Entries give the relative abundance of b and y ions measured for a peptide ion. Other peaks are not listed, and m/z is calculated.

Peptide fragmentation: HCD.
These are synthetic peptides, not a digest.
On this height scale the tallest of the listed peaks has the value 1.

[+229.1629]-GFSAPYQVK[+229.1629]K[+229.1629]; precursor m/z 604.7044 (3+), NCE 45
pic 592.329 intensité 1.00 <b4+>
pic 521.292 intensité 0.87 <b3+>
pic 376.276 intensité 0.48 <y1+>
pic 287.192 intensité 0.41 <b1+>
pic 434.260 intensité 0.39 <b2+>
pic 980.504 intensité 0.26 <b7+>
pic 852.445 intensité 0.21 <b6+>
pic 610.892 intensité 0.20 <y6++>
pic 733.534 intensité 0.19 <y2+>
pic 689.382 intensité 0.11 <b5+>
pic 1220.777 intensité 0.11 <y6+>
pic 832.602 intensité 0.10 <y3+>
pic 1079.572 intensité 0.10 <b8+>
pic 960.661 intensité 0.07 <y4+>
pic 480.834 intensité 0.05 <y4++>
pic 646.411 intensité 0.05 <y7++>
pic 1123.724 intensité 0.05 <y5+>
pic 416.805 intensité 0.04 <y3++>
pic 367.270 intensité 0.02 <y2++>
pic 689.927 intensité 0.02 <y8++>
pic 718.919 intensité 0.02 <b9++>
pic 763.461 intensité 0.02 <y9++>

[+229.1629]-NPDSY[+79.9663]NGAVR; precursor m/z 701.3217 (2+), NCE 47
pic 175.119 intensité 1.00 <y1+>
pic 344.213 intensité 0.76 <b1+>
pic 556.293 intensité 0.36 <b3+>
pic 846.351 intensité 0.22 <y7+>
pic 402.246 intensité 0.20 <y4+>
pic 643.325 intensité 0.18 <b4+>
pic 274.187 intensité 0.13 <y2+>
pic 345.224 intensité 0.13 <y3+>
pic 1058.430 intensité 0.07 <y9+>
pic 441.266 intensité 0.06 <b2+>
pic 1057.419 intensité 0.05 <b7+>
pic 516.289 intensité 0.03 <y5+>

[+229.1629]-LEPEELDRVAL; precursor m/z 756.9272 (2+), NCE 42
pic 472.297 intensité 1.00 <b2+>
pic 343.254 intensité 0.79 <b1+>
pic 458.309 intensité 0.75 <y4+>
pic 1041.557 intensité 0.43 <y9+>
pic 827.435 intensité 0.33 <b5+>
pic 698.392 intensité 0.25 <b4+>
pic 606.327 intensité 0.17 <b8++>
pic 686.420 intensité 0.15 <y6+>
pic 1055.546 intensité 0.14 <b7+>
pic 573.336 intensité 0.12 <y5+>
pic 815.462 intensité 0.12 <y7+>
pic 203.139 intensité 0.10 <y2+>
pic 1170.600 intensité 0.10 <y10+>
pic 132.102 intensité 0.09 <y1+>
pic 940.519 intensité 0.07 <b6+>
pic 569.350 intensité 0.05 <b3+>
pic 691.380 intensité 0.03 <b10++>
pic 944.505 intensité 0.03 <y8+>
pic 655.861 intensité 0.02 <b9++>
pic 302.207 intensité 0.01 <y3+>

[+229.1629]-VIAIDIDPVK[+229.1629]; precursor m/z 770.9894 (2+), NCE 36
pic 572.397 intensité 1.00 <y3+>
pic 969.582 intensité 0.36 <b7+>
pic 329.239 intensité 0.29 <b1+>
pic 513.360 intensité 0.24 <b3+>
pic 741.471 intensité 0.24 <b5+>
pic 376.276 intensité 0.22 <y1+>
pic 442.323 intensité 0.20 <b2+>
pic 626.444 intensité 0.11 <b4+>
pic 800.508 intensité 0.08 <y5+>
pic 915.535 intensité 0.08 <y6+>
pic 687.424 intensité 0.07 <y4+>
pic 1099.656 intensité 0.07 <y8+>
pic 854.555 intensité 0.06 <b6+>
pic 1212.740 intensité 0.06 <y9+>
pic 1028.619 intensité 0.04 <y7+>
pic 475.344 intensité 0.02 <y2+>
pic 1165.703 intensité 0.02 <b9+>

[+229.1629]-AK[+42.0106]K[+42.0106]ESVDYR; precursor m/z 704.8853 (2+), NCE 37
pic 338.182 intensité 1.00 <y2+>
pic 175.119 intensité 0.26 <y1+>
pic 301.207 intensité 0.14 <b1+>
pic 1071.588 intensité 0.14 <b7+>
pic 471.313 intensité 0.12 <b2+>
pic 641.418 intensité 0.10 <b3+>
pic 770.461 intensité 0.10 <b4+>
pic 639.310 intensité 0.07 <y5+>
pic 857.493 intensité 0.07 <b5+>
pic 385.734 intensité 0.03 <b4++>
pic 453.209 intensité 0.03 <y3+>
pic 956.561 intensité 0.03 <b6+>
pic 429.250 intensité 0.02 <b5++>
pic 938.458 intensité 0.02 <y7+>
pic 1234.652 intensité 0.02 <b8+>
pic 552.278 intensité 0.01 <y4+>
pic 768.352 intensité 0.01 <y6+>
pic 1108.563 intensité 0.01 <y8+>

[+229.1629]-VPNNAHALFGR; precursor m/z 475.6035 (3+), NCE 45
pic 329.239 intensité 1.00 <b1+>
pic 563.330 intensité 0.38 <y5+>
pic 540.334 intensité 0.36 <b3+>
pic 654.377 intensité 0.21 <b4+>
pic 175.119 intensité 0.20 <y1+>
pic 492.293 intensité 0.20 <y4+>
pic 379.209 intensité 0.12 <y3+>
pic 700.389 intensité 0.10 <y6+>
pic 725.414 intensité 0.09 <b5+>
pic 232.140 intensité 0.06 <y2+>
pic 350.698 intensité 0.04 <y6++>
pic 426.291 intensité 0.03 <b2+>
pic 431.740 intensité 0.03 <b6++>
pic 771.426 intensité 0.02 <y7+>

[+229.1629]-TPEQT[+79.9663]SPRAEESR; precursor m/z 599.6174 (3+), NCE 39
pic 262.151 intensité 1.00 <y2+>
pic 557.313 intensité 0.44 <b3+>
pic 331.218 intensité 0.43 <b1+>
pic 175.119 intensité 0.27 <y1+>
pic 466.233 intensité 0.19 <y8++>
pic 591.273 intensité 0.16 <y5+>
pic 422.717 intensité 0.15 <y7++>
pic 391.194 intensité 0.12 <y3+>

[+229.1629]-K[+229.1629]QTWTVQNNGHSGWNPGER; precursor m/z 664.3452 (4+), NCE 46
pic 552.334 intensité 1.00 <b5++>
pic 458.236 intensité 0.63 <y4+>
pic 902.411 intensité 0.61 <y8+>
pic 501.810 intensité 0.57 <b4++>
pic 175.119 intensité 0.48 <y1+>
pic 408.771 intensité 0.44 <b3++>
pic 601.869 intensité 0.43 <b6++>
pic 815.379 intensité 0.31 <y7+>
pic 665.898 intensité 0.27 <b7++>
pic 572.279 intensité 0.20 <y5+>
pic 358.247 intensité 0.16 <b2++>
pic 758.358 intensité 0.11 <y6+>
pic 294.218 intensité 0.10 <b1++>
pic 722.919 intensité 0.10 <b8++>
pic 715.487 intensité 0.08 <b2+>
pic 808.451 intensité 0.08 <b10++>
pic 816.534 intensité 0.08 <b3+>
pic 1103.661 intensité 0.07 <b5+>
pic 361.183 intensité 0.06 <y3+>
pic 779.941 intensité 0.05 <b9++>
pic 1002.614 intensité 0.05 <b4+>
pic 304.162 intensité 0.03 <y2+>
pic 1096.492 intensité 0.03 <y10+>

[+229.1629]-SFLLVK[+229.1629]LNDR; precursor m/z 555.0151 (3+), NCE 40
pic 175.119 intensité 1.00 <y1+>
pic 577.355 intensité 0.44 <b3+>
pic 573.886 intensité 0.35 <b6++>
pic 690.439 intensité 0.34 <b4+>
pic 744.963 intensité 0.32 <b9++>
pic 464.271 intensité 0.30 <b2+>
pic 317.202 intensité 0.20 <b1+>
pic 789.507 intensité 0.14 <b5+>
pic 673.922 intensité 0.11 <y9++>
pic 517.273 intensité 0.10 <y4+>
pic 600.387 intensité 0.08 <y8++>
pic 973.599 intensité 0.08 <y6+>
pic 543.845 intensité 0.07 <y7++>
pic 687.450 intensité 0.07 <b8++>
pic 1086.683 intensité 0.07 <y7+>
pic 290.146 intensité 0.06 <y2+>
pic 487.303 intensité 0.06 <y6++>
pic 630.428 intensité 0.06 <b7++>
pic 874.531 intensité 0.06 <y5+>
pic 404.189 intensité 0.05 <y3+>
pic 437.769 intensité 0.03 <y5++>
pic 1199.767 intensité 0.03 <y8+>
pic 1346.836 intensité 0.02 <y9+>

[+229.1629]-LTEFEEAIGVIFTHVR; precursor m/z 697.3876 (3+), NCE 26
pic 928.536 intensité 1.00 <y8+>
pic 1049.535 intensité 0.70 <b7+>
pic 659.362 intensité 0.54 <y5+>
pic 772.446 intensité 0.53 <y6+>
pic 978.498 intensité 0.28 <b6+>
pic 849.456 intensité 0.23 <b5+>
pic 464.772 intensité 0.20 <y8++>
pic 512.294 intensité 0.20 <y4+>
pic 720.413 intensité 0.19 <b4+>
pic 871.515 intensité 0.19 <y7+>
pic 1041.620 intensité 0.17 <y9+>
pic 1219.641 intensité 0.16 <b9+>
pic 386.727 intensité 0.14 <y6++>
pic 521.314 intensité 0.14 <y9++>
pic 573.345 intensité 0.14 <b3+>
pic 1162.619 intensité 0.12 <b8+>
pic 411.246 intensité 0.09 <y3+>
pic 436.261 intensité 0.08 <y7++>
pic 175.119 intensité 0.06 <y1+>
pic 556.832 intensité 0.06 <y10++>
pic 1318.709 intensité 0.06 <b10+>
pic 274.187 intensité 0.05 <y2+>
pic 330.185 intensité 0.05 <y5++>
pic 1112.657 intensité 0.05 <y10+>
pic 621.354 intensité 0.03 <y11++>
pic 958.522 intensité 0.02 <b15++>
pic 444.302 intensité 0.01 <b2+>
pic 908.988 intensité 0.01 <b14++>
pic 1241.700 intensité 0.01 <y11+>

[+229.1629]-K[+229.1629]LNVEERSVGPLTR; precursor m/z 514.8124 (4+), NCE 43
pic 175.119 intensité 1.00 <y1+>
pic 407.781 intensité 0.68 <b3++>
pic 543.325 intensité 0.55 <y5+>
pic 521.837 intensité 0.51 <b5++>
pic 524.315 intensité 0.38 <b10+++>
pic 443.267 intensité 0.30 <y8++>
pic 457.315 intensité 0.28 <b4++>
pic 294.218 intensité 0.25 <b1++>
pic 486.303 intensité 0.25 <y4+>
pic 729.425 intensité 0.25 <y7+>
pic 586.358 intensité 0.20 <b6++>
pic 642.393 intensité 0.19 <y6+>
pic 350.760 intensité 0.16 <b2++>
pic 389.251 intensité 0.14 <y3+>
pic 556.666 intensité 0.13 <b11+++>
pic 276.167 intensité 0.12 <y2+>
pic 243.655 intensité 0.08 <y4++>
pic 472.285 intensité 0.08 <b8+++>
pic 628.044 intensité 0.07 <b13+++>
pic 621.844 intensité 0.06 <y11++>
pic 735.407 intensité 0.06 <y13++>
pic 785.969 intensité 0.06 <b10++>
pic 505.308 intensité 0.05 <b9+++>
pic 594.361 intensité 0.05 <b12+++>
pic 272.166 intensité 0.04 <y5++>
pic 587.428 intensité 0.04 <b1+>
pic 678.865 intensité 0.04 <y12++>
pic 664.409 intensité 0.03 <b7++>
pic 757.459 intensité 0.03 <b9++>
pic 885.526 intensité 0.03 <y8+>
pic 814.555 intensité 0.02 <b3+>
pic 1014.569 intensité 0.01 <y9+>
pic 1171.709 intensité 0.01 <b6+>